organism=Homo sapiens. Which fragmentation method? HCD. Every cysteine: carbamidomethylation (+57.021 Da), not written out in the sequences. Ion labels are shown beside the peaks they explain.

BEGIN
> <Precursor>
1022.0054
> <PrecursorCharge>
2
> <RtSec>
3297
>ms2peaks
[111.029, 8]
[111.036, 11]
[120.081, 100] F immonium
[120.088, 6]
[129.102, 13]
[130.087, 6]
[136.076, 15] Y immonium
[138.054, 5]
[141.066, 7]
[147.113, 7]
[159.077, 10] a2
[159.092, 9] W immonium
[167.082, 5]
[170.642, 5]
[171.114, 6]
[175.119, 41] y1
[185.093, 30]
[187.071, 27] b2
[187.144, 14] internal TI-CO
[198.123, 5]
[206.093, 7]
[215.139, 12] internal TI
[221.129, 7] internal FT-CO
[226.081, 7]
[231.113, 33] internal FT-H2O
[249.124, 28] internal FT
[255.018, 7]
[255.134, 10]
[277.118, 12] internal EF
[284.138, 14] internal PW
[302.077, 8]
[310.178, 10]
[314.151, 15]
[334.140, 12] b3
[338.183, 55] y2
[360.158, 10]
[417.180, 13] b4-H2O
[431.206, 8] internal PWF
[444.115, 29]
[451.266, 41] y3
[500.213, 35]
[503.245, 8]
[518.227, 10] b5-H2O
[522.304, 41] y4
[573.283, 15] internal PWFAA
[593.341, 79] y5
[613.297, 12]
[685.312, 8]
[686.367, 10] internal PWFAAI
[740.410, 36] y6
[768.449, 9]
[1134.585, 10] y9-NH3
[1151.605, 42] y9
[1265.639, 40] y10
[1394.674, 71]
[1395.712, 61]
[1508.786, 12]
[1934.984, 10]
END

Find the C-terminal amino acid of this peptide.
R (arginine).

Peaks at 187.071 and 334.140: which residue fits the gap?
gap=147.069; residue=phenylalanine (F); residue mass=147.068

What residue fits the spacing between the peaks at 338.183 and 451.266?
Subtraction gives 113.083, which matches the residue mass of leucine or isoleucine (L/I) (113.084).

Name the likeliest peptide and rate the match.
GEFTTIENQPWFAAIYR (prob. 0.99)

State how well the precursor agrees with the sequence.
theoretical_mz=1022.0022; error=+3.2 ppm.